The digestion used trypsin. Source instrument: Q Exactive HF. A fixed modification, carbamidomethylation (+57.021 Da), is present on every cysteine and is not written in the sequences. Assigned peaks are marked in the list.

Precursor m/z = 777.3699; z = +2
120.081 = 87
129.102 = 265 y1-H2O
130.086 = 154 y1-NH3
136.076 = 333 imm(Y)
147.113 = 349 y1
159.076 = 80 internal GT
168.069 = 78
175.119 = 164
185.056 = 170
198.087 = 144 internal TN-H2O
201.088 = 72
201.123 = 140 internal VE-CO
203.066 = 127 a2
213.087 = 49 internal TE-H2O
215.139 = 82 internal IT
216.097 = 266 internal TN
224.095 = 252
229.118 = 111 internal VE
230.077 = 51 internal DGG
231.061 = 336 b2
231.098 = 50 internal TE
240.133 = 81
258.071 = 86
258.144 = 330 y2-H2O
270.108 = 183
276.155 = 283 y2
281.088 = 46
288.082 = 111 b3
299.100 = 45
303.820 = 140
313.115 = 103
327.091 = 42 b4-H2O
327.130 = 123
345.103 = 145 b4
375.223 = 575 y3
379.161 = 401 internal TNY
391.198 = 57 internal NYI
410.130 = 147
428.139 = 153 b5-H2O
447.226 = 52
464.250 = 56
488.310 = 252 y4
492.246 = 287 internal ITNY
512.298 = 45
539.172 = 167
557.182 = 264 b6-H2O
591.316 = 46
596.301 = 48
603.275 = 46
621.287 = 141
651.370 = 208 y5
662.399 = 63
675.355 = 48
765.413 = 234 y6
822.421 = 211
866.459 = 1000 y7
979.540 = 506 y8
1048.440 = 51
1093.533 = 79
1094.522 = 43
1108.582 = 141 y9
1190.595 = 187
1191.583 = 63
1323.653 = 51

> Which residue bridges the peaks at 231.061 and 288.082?
Gap 57.021: glycine (G), residue mass 57.021.

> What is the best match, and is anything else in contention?
DDGGTEITNYIVEK
How sure: confident, 99%
Competing matches: none found

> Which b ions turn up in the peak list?
b2, b3 and b4.

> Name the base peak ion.
The signal at m/z 866.459 corresponds to y7, namely the last 7 residues (TNYIVEK), charge 1+.

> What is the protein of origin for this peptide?
Titin (Ttn, A2ASS6), residues 30556 to 30569.